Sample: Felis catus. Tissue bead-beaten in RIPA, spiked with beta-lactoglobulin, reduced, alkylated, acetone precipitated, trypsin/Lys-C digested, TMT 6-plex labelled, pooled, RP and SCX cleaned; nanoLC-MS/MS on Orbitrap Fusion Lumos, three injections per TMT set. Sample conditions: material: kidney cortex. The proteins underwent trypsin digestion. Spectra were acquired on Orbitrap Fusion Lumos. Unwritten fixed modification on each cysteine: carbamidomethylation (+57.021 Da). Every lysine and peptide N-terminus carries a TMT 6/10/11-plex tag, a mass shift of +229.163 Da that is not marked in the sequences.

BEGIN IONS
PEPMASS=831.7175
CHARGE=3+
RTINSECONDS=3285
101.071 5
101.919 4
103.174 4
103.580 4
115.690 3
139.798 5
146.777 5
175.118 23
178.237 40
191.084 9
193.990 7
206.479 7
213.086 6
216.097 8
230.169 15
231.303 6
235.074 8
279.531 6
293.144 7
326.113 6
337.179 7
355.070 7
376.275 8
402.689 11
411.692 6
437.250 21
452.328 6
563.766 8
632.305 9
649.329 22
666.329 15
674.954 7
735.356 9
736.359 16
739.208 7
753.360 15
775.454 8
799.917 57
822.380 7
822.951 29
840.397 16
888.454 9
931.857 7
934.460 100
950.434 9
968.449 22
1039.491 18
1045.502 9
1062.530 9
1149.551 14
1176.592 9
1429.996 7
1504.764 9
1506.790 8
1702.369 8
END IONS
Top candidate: DSFSSSQASM(ox)ASQPTSPDVYR - confident, 99%
Mods: oxidation on M10 | Elemental formula: C101[13C]4H162N27[15N]O40S
Peak labels:
y1	175.118
y3	437.250
y5	649.329
y6	736.359
y8	934.460
y10	1149.551
b4	666.329
b5	753.360
b6	840.397
b7	968.449
b8	1039.491
y5-NH3	632.305
y9-NH3	1045.502
b5-H2O	735.356
b6-H2O	822.380
b7-H2O	950.434
int. PD	213.086
int. SQ	216.097
int. SM(ox)	235.074
imm. Q	101.071
whole tag	230.169